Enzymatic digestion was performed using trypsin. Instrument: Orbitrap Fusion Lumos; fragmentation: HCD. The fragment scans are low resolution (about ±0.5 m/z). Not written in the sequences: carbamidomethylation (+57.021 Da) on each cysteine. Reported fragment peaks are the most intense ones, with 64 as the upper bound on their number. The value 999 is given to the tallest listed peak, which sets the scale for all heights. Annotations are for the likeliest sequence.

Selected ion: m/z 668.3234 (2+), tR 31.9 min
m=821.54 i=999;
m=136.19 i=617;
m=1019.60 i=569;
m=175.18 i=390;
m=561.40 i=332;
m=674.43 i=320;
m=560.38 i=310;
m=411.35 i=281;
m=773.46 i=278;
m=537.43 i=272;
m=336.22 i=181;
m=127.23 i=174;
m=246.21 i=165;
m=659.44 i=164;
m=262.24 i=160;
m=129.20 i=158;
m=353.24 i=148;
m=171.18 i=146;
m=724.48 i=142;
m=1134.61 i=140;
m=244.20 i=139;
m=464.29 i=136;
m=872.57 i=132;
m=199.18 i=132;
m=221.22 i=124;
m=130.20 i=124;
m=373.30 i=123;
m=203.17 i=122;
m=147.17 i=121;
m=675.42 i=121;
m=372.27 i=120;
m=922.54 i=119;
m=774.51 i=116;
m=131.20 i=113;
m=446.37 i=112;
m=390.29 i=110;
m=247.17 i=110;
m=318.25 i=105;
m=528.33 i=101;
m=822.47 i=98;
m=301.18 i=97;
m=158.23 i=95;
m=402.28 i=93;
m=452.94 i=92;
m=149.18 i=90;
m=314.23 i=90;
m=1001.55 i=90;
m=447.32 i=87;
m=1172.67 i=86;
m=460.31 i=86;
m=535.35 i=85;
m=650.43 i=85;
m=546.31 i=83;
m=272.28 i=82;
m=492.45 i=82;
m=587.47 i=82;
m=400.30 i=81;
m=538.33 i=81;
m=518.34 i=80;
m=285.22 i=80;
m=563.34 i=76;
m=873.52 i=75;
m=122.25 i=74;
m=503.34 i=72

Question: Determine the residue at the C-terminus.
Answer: The residue is lysine (K).

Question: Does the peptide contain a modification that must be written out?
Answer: No modifications to list.

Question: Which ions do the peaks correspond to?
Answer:
147.17	y1 +K
262.24	y2 +D
390.29	y3 +Q
537.43	y4 +F
674.43	y5 +H
773.46	y6 +V
872.57	y7 +V
1172.67	y10 +GDQ
221.22	b2 +YG
336.22	b3 +D
464.29	b4 +Q
563.34	b5 +V
129.20	y1-H2O
244.20	y2-H2O
372.27	y3-H2O
373.30	y3-NH3
203.17	b2-H2O
318.25	b3-H2O
546.31	b5-NH3
535.35	a5
659.44	precursor-H2O²⁺
538.33	y4+i
675.42	y5+i
774.51	y6+i
873.52	y7+i

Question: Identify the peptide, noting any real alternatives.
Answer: YGDQVVHFQDK
ID confidence: 99%

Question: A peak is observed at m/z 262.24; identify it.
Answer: m/z 262.24 is labelled y2, which refers to the last 2 residues (DK), charge 1+.